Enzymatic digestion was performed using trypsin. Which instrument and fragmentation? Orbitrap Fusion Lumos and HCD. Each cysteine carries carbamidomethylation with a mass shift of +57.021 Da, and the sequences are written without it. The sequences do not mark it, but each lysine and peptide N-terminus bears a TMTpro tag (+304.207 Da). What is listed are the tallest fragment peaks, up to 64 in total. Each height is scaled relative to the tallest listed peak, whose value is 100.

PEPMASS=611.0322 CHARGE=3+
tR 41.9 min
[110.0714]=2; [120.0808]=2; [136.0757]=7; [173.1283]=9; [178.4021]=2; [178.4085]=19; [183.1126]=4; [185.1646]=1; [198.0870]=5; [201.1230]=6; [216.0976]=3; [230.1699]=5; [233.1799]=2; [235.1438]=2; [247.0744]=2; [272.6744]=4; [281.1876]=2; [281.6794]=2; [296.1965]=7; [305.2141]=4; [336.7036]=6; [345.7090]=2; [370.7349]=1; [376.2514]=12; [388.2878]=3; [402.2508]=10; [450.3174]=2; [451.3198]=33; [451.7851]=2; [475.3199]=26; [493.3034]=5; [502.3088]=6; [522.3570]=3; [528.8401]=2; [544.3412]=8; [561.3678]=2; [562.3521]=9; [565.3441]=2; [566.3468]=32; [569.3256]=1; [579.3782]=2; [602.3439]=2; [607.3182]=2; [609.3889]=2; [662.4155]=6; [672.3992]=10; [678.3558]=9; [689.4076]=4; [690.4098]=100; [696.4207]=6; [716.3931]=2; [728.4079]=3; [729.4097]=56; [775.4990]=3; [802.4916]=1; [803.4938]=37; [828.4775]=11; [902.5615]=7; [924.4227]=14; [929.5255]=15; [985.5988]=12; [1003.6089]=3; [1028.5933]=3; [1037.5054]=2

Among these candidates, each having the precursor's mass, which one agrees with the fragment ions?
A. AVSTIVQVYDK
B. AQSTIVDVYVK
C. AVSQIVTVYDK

C, AVSQIVTVYDK. b and y ion matches: 8 for A, 2 for B and 13 for C.

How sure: confident, 99%
Peak assignments:
b4	690.4098
y3	729.4097
b5	803.4938
y1	451.3198
y2	566.3468
b2	475.3199
y5	929.5255
b1	376.2514
b7-H2O	985.5988
y4	828.4775
b4-H2O	672.3992
b3	562.3521
internal VT-CO	173.1283
b3-H2O	544.3412
imm Y	136.0757
b6	902.5615
a4	662.4155
internal VT	201.1230
internal SQ-H2O	198.0870
internal VT-H2O	183.1126
cleaved tag	305.2141
a5	775.4990
y6	1028.5933
internal SQ	216.0976
b7	1003.6089
Apparently also in the isolation window: GMGGAMDLVSSAK (3+), giving y2 522.3570, b4 607.3182, y3 609.3889, b5 678.3558, y4 696.4207, b7 924.4227, b8 1037.5054